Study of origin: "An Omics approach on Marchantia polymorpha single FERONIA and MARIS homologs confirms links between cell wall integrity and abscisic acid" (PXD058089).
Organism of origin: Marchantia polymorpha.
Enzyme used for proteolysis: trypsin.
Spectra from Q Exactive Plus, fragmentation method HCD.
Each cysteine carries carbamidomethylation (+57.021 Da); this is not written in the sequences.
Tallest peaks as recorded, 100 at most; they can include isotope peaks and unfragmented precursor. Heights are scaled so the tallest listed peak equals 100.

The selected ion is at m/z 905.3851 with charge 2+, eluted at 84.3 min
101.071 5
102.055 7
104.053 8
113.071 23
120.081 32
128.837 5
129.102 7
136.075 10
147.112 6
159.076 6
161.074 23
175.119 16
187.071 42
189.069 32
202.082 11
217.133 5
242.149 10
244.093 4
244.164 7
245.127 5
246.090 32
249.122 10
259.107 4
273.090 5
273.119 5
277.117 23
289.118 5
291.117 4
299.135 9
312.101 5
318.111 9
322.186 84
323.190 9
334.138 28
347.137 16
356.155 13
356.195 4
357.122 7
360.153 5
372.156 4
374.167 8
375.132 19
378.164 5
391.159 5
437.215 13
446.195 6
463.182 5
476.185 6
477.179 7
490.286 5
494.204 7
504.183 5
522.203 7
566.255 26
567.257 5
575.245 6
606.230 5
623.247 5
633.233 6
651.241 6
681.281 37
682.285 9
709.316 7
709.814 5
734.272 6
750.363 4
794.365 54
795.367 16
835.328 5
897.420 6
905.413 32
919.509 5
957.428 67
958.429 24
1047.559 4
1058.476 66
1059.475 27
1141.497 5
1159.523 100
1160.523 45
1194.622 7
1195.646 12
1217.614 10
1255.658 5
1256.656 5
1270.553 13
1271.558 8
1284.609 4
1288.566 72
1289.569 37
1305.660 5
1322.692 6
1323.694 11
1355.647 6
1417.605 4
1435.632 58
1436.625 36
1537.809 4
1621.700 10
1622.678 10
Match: GMGEFETTYLDEDFR (prob. 0.99)
Calculated monoisotopic mass: 1808.7563 Da | Precursor error: -0.4 ppm | Explained intensity: 78% | Bond coverage: 13 of 14 | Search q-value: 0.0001 | From protein: Plastid lipid-associated protein/fibrillin conserved domain-containing protein (AXG93_4225s1550, A0A176WRV5) | Species: Marchantia polymorpha | Order taken from the database: G1-M2
Peak identities:
1159.52 → y9
322.19 → y2
1288.57 → y10
957.43 → y7
1058.48 → y8
1435.63 → y11
794.37 → y6
1160.52 → y9 M+1
187.07 → int. GE
681.28 → y5
1289.57 → y10 M+1
1436.63 → y11 M+1
246.09 → b3
189.07 → b2
120.08 → F immonium
334.14 → int. GEF
1059.48 → y8 M+1
566.26 → y4
958.43 → y7 M+1
277.12 → int. EF
161.07 → a2
375.13 → b4
175.12 → y1
347.14 → a4
795.37 → y6 M+1
1270.55 → y10-H2O
437.22 → y3
249.12 → int. EF-CO
1621.70 → y13
136.08 → Y immonium
318.11 → int. MGE
323.19 → y2 M+1
682.29 → y5 M+1
104.05 → M immonium
1271.56 → y10-H2O M+1
522.20 → b5
709.32 → y11-H2O^2
357.12 → b4-H2O
494.20 → a5
102.06 → E immonium
734.27 → b7-H2O
159.08 → int. GE-CO
651.24 → b6
633.23 → b6-H2O
378.16 → int. FET
567.26 → y4 M+1
623.25 → a6
463.18 → int. GEFE
360.15 → int. FET-H2O
709.81 → y11-H2O^2 M+1
835.33 → b8-H2O
259.11 → int. EF-H2O